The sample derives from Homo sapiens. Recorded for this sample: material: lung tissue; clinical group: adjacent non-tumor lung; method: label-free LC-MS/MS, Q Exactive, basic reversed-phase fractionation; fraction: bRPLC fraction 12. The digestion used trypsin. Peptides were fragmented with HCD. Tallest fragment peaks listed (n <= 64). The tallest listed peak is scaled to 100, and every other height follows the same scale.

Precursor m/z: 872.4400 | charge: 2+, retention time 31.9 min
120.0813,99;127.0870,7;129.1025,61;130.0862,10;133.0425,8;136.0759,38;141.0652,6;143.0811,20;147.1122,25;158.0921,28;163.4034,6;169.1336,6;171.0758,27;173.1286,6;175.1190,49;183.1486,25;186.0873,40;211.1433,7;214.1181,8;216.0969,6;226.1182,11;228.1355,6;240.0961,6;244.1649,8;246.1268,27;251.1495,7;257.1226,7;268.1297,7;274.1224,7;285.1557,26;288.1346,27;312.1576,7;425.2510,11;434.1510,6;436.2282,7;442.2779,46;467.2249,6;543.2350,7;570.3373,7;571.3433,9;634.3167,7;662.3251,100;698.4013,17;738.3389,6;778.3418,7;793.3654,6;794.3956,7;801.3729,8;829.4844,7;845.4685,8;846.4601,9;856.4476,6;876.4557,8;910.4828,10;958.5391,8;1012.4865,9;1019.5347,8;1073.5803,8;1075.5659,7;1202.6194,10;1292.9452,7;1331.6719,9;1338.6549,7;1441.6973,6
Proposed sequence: NAVQQ[+0.9840]EDLFQQPGLR (prob. 80%); or NAVQ[+0.9840]QEDLFQQPGLR (prob. 15%)
The site of the modification is ambiguous.
From protein: Type II inositol 1,4,5-trisphosphate 5-phosphatase (INPP5B, P32019) | Location: 843-857
Annotation for the first candidate: 175.1190 is y1 +R | 442.2779 is y4 +PGL | 570.3373 is y5 +Q | 698.4013 is y6 +Q | 845.4685 is y7 +F | 958.5391 is y8 +L | 1073.5803 is y9 +D | 1202.6194 is y10 +E | 1331.6719 is y11 +Q[+0.9840] | 186.0873 is b2 +NA | 285.1557 is b3 +V | 425.2510 is y4-NH3 | 1441.6973 is y12-H2O | 268.1297 is b3-NH3 | 158.0921 is a2 | 120.0813 is F immonium